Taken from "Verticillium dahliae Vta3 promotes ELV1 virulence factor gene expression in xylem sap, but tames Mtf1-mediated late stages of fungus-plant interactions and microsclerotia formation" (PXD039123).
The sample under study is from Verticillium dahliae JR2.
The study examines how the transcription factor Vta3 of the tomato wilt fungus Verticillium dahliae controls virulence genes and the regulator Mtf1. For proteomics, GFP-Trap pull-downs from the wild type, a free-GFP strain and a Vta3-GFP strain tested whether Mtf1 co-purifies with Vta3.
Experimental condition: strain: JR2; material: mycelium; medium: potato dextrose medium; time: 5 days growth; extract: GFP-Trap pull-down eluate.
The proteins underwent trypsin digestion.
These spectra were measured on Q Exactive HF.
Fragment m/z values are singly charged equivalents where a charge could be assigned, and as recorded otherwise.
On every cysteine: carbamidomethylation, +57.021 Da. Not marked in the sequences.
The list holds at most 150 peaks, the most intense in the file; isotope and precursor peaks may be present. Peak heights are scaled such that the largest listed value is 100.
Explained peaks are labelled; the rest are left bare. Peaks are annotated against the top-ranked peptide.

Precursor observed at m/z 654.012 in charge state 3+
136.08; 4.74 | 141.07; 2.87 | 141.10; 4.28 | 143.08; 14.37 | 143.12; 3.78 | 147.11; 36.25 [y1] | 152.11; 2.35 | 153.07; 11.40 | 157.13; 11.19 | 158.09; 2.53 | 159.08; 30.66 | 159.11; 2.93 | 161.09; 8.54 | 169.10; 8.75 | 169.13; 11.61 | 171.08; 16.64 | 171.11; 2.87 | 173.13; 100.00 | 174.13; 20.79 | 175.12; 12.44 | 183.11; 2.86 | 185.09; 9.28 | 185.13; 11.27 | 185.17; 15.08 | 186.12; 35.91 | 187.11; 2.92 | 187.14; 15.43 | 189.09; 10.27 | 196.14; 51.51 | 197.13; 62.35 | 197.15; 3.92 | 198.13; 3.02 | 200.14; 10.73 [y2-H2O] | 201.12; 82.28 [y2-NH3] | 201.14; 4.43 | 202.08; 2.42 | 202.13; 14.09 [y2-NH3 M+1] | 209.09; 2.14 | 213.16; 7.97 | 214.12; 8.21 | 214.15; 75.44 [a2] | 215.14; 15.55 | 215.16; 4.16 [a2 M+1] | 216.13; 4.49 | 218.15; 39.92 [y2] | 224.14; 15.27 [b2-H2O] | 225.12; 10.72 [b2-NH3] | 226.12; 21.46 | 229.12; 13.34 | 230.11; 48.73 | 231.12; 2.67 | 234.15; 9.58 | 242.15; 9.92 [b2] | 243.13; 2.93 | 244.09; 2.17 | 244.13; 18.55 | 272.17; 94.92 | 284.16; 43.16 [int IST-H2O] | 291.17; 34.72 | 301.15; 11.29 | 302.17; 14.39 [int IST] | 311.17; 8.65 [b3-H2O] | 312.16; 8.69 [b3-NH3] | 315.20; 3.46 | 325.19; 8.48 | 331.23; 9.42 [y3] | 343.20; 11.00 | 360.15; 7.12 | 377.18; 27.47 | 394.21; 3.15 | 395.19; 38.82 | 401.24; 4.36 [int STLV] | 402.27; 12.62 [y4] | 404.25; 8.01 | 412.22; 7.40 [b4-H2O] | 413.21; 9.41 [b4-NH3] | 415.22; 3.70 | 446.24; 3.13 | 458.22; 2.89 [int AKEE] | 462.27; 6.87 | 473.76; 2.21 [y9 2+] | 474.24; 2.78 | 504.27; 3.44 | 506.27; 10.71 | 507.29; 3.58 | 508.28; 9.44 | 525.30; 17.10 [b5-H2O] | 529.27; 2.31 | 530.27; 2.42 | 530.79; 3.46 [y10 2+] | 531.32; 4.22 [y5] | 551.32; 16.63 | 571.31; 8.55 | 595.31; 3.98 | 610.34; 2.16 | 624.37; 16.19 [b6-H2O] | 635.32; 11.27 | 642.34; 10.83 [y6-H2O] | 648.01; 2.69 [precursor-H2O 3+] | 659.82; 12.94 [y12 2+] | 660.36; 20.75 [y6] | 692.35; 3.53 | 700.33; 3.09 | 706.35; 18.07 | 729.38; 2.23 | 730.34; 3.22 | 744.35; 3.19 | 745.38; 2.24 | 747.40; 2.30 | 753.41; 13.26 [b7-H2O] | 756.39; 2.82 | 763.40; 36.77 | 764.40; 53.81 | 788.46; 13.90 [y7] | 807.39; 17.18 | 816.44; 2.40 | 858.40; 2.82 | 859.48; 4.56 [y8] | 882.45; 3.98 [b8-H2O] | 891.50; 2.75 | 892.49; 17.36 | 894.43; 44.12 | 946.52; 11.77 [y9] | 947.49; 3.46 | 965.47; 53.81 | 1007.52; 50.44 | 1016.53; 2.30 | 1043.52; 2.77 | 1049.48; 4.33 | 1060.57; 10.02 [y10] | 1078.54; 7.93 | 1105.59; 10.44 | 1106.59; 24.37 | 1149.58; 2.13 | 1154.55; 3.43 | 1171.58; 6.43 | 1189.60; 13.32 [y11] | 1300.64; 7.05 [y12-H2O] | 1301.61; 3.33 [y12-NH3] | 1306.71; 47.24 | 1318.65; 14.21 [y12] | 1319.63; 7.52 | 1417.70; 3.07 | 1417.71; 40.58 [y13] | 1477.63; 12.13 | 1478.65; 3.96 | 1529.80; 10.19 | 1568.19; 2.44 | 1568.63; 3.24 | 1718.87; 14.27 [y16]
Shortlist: {"QISTLVEENSAKEEALAK": "99%"}
Calculated mass: 1959.0161 Da | Intensity explained: 31% | Cleavages seen: 14 of 17 | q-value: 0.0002 | Precursor neutral mass: 1959.014 Da | Stretches of unproven order: Q1-I2, S3-L5